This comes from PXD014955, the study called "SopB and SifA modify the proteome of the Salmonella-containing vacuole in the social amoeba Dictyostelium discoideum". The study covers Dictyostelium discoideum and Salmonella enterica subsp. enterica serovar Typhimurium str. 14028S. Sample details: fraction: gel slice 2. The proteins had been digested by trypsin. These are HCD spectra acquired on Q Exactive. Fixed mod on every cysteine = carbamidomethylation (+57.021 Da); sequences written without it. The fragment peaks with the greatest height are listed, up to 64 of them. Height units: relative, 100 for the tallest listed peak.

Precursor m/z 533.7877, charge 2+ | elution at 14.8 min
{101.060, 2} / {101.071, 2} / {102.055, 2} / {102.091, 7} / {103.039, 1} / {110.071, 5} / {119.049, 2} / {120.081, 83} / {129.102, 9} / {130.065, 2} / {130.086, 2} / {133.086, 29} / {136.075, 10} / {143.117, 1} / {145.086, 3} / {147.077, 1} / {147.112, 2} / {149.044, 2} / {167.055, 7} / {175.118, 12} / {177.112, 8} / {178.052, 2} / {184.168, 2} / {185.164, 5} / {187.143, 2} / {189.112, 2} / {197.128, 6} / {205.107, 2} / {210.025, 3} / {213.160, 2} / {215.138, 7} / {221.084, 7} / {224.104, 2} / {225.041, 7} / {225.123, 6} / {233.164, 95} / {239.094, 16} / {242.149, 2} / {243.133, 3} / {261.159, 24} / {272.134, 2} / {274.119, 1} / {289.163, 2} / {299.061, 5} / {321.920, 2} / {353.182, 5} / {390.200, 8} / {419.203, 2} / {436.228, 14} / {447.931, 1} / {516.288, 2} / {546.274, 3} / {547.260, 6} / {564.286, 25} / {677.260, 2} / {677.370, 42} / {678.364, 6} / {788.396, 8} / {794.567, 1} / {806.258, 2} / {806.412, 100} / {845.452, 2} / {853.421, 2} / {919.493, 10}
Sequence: FIEIQFNR (firm, 99%)
Elemental formula: C50H75N13O13
Calculated mass: 1065.5607 Da
Intensity explained: 71%
Cleavages seen: 7 of 7
Protein: Myosin-I heavy chain (myoI, Q9U1M8)
Protein positions: 164-171
Organism: Dictyostelium discoideum
Peaks accounted for: 101.071: imm. Q; 102.055: imm. E; 120.081: imm. F; 175.118: y1; 215.138: internal IE-CO; 225.123: internal IE-H2O; 233.164: a2; 242.149: internal IQ; 243.133: internal IE; 261.159: b2; 272.134: y2-NH3; 289.163: y2; 390.200: b3; 419.203: y3-NH3; 436.228: y3; 546.274: y4-H2O; 547.260: y4-NH3; 564.286: y4; 677.370: y5; 788.396: y6-H2O; 806.412: y6; 919.493: y7